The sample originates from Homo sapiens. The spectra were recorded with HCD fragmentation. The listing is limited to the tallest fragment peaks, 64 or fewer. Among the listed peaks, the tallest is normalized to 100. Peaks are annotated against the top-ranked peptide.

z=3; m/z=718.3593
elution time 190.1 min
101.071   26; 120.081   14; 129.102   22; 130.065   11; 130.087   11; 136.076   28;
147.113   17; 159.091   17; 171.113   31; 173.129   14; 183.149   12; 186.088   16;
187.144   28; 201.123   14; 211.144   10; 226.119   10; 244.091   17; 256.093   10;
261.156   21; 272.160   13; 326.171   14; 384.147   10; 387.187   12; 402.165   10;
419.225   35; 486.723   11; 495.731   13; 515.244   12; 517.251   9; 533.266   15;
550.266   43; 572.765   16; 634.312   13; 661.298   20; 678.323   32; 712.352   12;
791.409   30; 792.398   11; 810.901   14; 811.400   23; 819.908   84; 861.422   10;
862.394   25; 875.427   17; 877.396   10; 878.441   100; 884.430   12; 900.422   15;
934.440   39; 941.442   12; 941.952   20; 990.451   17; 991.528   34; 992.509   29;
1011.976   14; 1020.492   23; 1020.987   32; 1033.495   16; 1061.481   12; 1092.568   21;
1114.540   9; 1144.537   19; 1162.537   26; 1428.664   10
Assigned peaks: 878.44: y8, 550.27: y5, 419.23: y4, 991.53: y9, 678.32: y6, 791.41: y7, 101.07: a1, 1162.54: b10, 129.10: y1-H2O, 261.16: y2, 1092.57: y10, 661.30: y6-NH3, 1144.54: b10-H2O, 147.11: y1, 572.77: b10-H2O 2+, 1033.50: a9, 120.08: immonium F, 712.35: p-H2O 3+, 1061.48: b9, 130.09: y1-NH3, 792.40: y14 2+, 861.42: y8-NH3
Best match: QTDKPFDQTTISLQMGTNK
Posterior probability: 99%
Other contenders: none
Chemical formula: C91H149N25O33S; Calculated mass: 2152.0470 Da; Error: +4.2 ppm; Matched intensity: 42%; Protein: Calponin-3 (CNN3, Q15417); Organism: Homo sapiens; Order taken from the database: Q1-P5, F6-T9, G16-T17